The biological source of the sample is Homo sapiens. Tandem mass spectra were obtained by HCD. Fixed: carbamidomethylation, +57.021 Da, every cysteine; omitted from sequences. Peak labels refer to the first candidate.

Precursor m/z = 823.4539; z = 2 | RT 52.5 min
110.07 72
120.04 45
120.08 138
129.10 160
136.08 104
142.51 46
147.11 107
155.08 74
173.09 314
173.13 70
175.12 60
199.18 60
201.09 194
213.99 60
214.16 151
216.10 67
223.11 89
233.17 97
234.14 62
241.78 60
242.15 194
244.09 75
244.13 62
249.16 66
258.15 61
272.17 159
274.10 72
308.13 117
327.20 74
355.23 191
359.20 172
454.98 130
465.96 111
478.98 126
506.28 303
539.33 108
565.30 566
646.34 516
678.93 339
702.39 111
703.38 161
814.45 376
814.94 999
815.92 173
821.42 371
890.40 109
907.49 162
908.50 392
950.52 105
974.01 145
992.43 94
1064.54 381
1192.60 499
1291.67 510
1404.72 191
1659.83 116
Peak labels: 175.12 = y1+ +R, 272.17 = y2+ +P, 359.20 = y3+ +S, 506.28 = y4+ +F, 821.42 = y7+ +ESV, 1064.54 = y9+ +DK, 1192.60 = y10+ +Q, 1291.67 = y11+ +V, 646.34 = y11++, 242.15 = b2+ +QL, 355.23 = b3+ +I, 214.16 = a2+, 814.45 = parent-H2O++, 814.94 = parent-NH3++, 216.10 = int QD-CO, 244.09 = int QD, 244.13 = int DK, 258.15 = int KE, 120.08 = F immonium
Proposed sequence: QLIVQDKESVFSPR - almost certain
PTMs: none | Mass error: +5.9 ppm | Protein match: Lysosome-associated membrane glycoprotein 3 (LAMP3, Q9UQV4) | Species: Homo sapiens | Neutral mass: 1644.893 Da | Stretches of unproven order: Q1-L2, D6-K7, E8-V10